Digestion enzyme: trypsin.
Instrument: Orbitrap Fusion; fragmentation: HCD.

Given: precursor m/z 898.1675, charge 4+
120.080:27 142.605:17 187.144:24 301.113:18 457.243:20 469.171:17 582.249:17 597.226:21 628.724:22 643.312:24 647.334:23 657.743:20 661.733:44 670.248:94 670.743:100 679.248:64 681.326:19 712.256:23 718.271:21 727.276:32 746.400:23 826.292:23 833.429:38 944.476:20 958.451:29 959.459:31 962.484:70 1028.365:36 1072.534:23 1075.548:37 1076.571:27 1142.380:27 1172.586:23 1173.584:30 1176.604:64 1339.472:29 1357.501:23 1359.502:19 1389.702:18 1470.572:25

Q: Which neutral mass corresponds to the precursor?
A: 3588.641 Da, the result of (m/z minus 1.00728) times 4.

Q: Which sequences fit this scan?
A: HDSEQDNSDNNTIFVQGLGENVTIESVADYFK(+4) 0.99

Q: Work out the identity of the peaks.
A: 120.080 [immonium F], 301.113 [internal-GEN], 469.171 [b4], 597.226 [b5], 628.724 [b11^2], 647.334 [y5], 670.248 [b12-H2O^2], 670.743 [b12-NH3^2], 679.248 [b12^2], 712.256 [b6], 727.276 [b13-NH3^2], 746.400 [y6], 826.292 [b7], 833.429 [y7], 944.476 [y8-H2O], 962.484 [y8], 1028.365 [b9], 1075.548 [y9], 1142.380 [b10], 1176.604 [y10], 1339.472 [b12-H2O], 1357.501 [b12], 1389.702 [y12], 1470.572 [b13]

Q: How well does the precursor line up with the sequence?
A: Theory gives m/z 898.1680; the error is then -0.6 ppm.

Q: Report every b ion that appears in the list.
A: b4, b5, b6, b7, b9, b10, b11, b12 and b13.